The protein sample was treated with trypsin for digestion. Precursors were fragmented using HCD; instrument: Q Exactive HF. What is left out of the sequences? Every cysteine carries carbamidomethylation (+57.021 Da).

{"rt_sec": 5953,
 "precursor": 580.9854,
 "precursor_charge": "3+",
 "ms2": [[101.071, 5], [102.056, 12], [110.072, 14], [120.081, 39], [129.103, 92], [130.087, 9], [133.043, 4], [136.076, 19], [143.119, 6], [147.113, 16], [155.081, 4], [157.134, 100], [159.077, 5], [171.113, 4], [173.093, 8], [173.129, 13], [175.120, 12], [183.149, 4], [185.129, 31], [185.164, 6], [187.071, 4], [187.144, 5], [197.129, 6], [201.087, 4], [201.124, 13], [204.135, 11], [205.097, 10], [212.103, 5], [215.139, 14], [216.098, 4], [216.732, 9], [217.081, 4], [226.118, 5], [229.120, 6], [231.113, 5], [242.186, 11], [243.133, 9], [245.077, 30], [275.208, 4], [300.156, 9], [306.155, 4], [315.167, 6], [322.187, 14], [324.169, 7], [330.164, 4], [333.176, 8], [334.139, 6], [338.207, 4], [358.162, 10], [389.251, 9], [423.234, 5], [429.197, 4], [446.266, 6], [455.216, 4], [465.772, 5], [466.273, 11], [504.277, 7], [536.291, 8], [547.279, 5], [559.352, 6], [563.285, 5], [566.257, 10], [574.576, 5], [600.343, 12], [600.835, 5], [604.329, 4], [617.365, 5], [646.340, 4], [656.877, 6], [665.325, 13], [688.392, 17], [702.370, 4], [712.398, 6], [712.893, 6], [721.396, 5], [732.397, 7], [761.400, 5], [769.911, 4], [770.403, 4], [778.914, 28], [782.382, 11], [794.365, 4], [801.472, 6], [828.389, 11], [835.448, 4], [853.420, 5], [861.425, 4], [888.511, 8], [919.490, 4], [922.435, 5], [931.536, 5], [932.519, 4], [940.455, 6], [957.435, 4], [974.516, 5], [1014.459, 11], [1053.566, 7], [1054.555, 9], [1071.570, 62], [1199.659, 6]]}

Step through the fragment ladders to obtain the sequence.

The precursor at m/z 580.9854 with charge 3+ has a neutral mass of 1739.934 Da.

Here is the y series, read from the C-terminus and starting from water plus a proton (19.018):
y1 147.113: +128.095 = K
y2 275.208: +128.095 = K
y3 389.251: +114.043 = N
y4 504.277: +115.026 = a mass that would fit D
y5 617.365: +113.088 = L/I
y6 732.397: +115.032 = D
y7 861.425: +129.028 = E
y8 974.516: +113.091 = L/I
y9 1071.570: +97.054 = P
y10 1199.659: +128.089 = K
Going from the last y ion to the whole peptide (MH+): 541.28 = a gap that this step does not resolve

b ladder (N-terminus first), start = proton (1.007):
b2 185.129: +184.122 = a gap (could be A + L/I, in either order)
b3 300.156: +115.027 = D
b4 429.197: +129.041 = E

From b 429.197, y 1199.659 and the neutral mass: 113.09 = L/I

That gives <gap 184.122>DELKPLEDL<gap 115.026>NKK; these steps do not settle the rest. I and L are not distinguished.

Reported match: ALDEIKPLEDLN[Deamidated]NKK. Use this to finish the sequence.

184.122 = AL (calculated 184.121)
115.026 = N[Deamidated] (calculated 115.027)
Whole peptide: calculated 1739.931 Da, measured 1739.934.

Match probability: 95%
Interpreted peaks:
102.056 imm. E
129.103 y1-18
130.087 y1-17
147.113 y1
157.134 a2
185.129 b2
275.208 y2
300.156 b3
358.162 int LDE
389.251 y3
429.197 b4
455.216 int PLED
504.277 y4
536.291 y9^2
600.343 y10^2
617.365 y5
656.877 y11^2
712.398 y12-18^2
712.893 y12-17^2
721.396 y12^2
732.397 y6
769.911 y13-18^2
770.403 y13-17^2
778.914 y13^2
835.448 y14^2
861.425 y7
974.516 y8
1053.566 y9-18
1054.555 y9-17
1071.570 y9
1199.659 y10